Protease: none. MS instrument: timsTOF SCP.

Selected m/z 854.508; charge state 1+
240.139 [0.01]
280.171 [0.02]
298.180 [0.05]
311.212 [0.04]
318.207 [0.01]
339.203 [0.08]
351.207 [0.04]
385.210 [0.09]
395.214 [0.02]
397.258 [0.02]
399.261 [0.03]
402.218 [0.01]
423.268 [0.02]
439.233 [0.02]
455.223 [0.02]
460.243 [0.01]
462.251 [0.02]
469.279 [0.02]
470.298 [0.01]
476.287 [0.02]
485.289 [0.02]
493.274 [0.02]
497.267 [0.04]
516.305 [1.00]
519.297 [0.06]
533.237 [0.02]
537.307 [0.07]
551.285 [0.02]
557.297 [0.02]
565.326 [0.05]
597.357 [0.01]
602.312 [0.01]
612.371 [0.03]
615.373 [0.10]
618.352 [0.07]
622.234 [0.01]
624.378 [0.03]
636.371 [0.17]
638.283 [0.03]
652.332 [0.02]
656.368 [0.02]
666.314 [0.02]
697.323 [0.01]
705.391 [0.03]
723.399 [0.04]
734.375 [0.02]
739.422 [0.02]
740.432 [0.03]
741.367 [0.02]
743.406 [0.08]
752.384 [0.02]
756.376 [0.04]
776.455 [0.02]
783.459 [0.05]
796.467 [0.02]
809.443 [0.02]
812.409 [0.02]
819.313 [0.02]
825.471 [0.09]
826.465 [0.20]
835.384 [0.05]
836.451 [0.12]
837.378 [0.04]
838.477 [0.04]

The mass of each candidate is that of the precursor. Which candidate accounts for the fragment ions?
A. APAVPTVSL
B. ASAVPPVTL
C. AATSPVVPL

Candidate A, APAVPTVSL.

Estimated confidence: 0.99
Annotation: 318.207 -> y3 | 516.305 -> y5 | 615.373 -> y6 | 783.459 -> y8 | 240.139 -> b3 | 339.203 -> b4 | 537.307 -> b6 | 636.371 -> b7 | 723.399 -> b8 | 597.357 -> y6-H2O | 519.297 -> b6-H2O | 618.352 -> b7-H2O | 705.391 -> b8-H2O | 311.212 -> a4 | 280.171 -> internal-VPT-H2O | 298.180 -> internal-VPT | 385.210 -> internal-PTVS